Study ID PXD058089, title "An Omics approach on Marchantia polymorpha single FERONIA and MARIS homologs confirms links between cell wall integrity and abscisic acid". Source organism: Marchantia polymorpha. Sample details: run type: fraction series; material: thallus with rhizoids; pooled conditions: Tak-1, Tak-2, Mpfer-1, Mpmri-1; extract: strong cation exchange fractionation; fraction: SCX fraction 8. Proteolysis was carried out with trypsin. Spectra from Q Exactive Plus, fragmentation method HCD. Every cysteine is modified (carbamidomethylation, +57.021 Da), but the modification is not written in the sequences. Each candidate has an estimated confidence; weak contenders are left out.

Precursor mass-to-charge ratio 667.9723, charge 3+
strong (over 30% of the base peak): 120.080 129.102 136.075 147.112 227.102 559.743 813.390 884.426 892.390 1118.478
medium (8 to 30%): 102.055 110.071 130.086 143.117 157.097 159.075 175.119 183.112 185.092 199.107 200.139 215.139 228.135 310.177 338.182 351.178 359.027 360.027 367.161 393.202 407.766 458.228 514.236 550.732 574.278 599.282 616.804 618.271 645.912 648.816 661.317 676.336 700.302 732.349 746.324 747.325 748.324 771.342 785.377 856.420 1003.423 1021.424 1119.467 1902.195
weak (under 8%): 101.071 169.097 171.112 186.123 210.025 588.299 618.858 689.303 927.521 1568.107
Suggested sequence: VNHYGELAPECASTYYK [0.99]
Modified residues: only the fixed ones; Formula: C89H128N22O29S; Error: +0.6 ppm; Matched intensity: 60%; Measured neutral mass: 2000.895 Da
Marked peaks: 102.055 -> Imm-E, 110.071 -> Imm-H, 129.102 -> y1-H2O, 130.086 -> y1-NH3, 136.075 -> Imm-Y, 147.112 -> y1, 159.075 -> internal AS, 169.097 -> internal AP, 186.123 -> a2, 199.107 -> internal PE-CO, 227.102 -> internal PE, 310.177 -> y2, 351.178 -> b3, 514.236 -> b4, 550.732 -> y9-H2O++, 559.743 -> y9++, 574.278 -> y4, 661.317 -> y5, 700.302 -> b6, 732.349 -> y6, 813.390 -> b7, 884.426 -> b8, 892.390 -> y7, 1003.423 -> y8-H2O, 1021.424 -> y8, 1118.478 -> y9